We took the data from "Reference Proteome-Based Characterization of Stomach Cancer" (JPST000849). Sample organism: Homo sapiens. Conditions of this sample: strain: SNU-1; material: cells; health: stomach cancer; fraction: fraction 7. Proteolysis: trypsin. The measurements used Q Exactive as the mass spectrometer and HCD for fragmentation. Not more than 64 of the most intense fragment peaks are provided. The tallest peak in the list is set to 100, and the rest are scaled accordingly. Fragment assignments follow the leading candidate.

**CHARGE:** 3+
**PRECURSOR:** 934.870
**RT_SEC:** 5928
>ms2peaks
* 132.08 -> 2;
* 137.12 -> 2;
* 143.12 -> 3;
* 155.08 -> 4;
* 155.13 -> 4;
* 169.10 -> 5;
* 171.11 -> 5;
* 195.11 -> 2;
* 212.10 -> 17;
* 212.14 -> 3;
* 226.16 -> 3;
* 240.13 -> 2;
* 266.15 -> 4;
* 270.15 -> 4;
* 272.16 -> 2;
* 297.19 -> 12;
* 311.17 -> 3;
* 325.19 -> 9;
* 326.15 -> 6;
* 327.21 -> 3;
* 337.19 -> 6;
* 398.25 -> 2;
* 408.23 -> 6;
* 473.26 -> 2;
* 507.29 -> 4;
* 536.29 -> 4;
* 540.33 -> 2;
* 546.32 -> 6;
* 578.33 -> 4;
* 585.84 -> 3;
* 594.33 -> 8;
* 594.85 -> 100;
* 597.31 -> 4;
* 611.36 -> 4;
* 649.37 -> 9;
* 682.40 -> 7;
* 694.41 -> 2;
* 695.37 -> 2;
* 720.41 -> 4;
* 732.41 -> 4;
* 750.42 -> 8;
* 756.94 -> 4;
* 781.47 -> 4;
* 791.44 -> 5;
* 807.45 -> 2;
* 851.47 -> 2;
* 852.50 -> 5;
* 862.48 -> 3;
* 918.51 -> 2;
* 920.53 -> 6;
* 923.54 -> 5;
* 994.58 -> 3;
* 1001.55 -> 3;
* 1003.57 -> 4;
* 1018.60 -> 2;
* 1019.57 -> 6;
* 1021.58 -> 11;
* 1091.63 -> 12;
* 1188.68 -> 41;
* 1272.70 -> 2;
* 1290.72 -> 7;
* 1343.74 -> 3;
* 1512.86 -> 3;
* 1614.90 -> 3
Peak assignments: y14++ at 594.85, y14 at 1188.68, internal PGG at 212.10, y13 at 1091.63, b10 at 1021.58, internal PGGL at 325.19, internal PPMPLL at 649.37, y7-NH3 at 594.33, y8 at 682.40, b13 at 1290.72, y13++ at 546.32, internal PPAAA at 408.23, internal PPM at 326.15, internal PPAA at 337.19, b9 at 920.53, y10 at 852.50, y11 at 923.54, b2 at 171.11, internal PA at 169.10, internal TPA at 270.15, internal PG at 155.08, internal PPA at 266.15, internal PPMPL at 536.29, y18++ at 756.94, internal PPAAAV at 507.29, y7 at 611.36, y9 at 781.47, b10-H2O at 1003.57, y1 at 155.13, b6 at 597.31, y12 at 994.58, b17 at 1614.90, y3 at 327.21, internal PAAA at 311.17, y18 at 1512.86, y2 at 226.16, a2 at 143.12, y14-H2O++ at 585.84, y1-H2O at 137.12, b3 at 272.16, internal PAA at 240.13, b8 at 807.45, y6 at 540.33, y4 at 398.25, b13-H2O at 1272.70, internal PP at 195.11
Leading candidate: AVTPPMPLLTPATPGGLPPAAAVAAAAATAK(+8.01)
Assignment confidence: 90%
Runners-up: none
Mods: a heavy SILAC label on K31
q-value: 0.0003
Protein match: Poly(U)-binding-splicing factor PUF60 (PUF60, Q9UHX1)
Location: 302-332
Neutral mass: 2801.588 Da
Order not shown by the fragments: A1-V2, P4-M6, P7-L8, P11-T13, P14-L17